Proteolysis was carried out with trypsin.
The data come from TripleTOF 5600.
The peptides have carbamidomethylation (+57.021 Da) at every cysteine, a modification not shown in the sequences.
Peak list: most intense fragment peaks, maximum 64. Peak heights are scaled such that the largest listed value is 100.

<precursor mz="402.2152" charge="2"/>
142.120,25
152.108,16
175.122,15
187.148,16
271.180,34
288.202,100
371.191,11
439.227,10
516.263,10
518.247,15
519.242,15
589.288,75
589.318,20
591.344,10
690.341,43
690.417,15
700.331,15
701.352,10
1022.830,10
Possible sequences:
1) LTADDLR [near certain]
PTMs: none
Formula: C33H58N10O13
Calculated mass: 802.4185 Da
Share of listed intensity explained: 61%
Bonds covered: 5 of 6
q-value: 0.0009
Observed mass: 802.416 Da
Marked peaks: 175.122 -> y1; 271.180 -> y2-NH3; 288.202 -> y2; 518.247 -> y4; 589.288 -> y5; 690.341 -> y6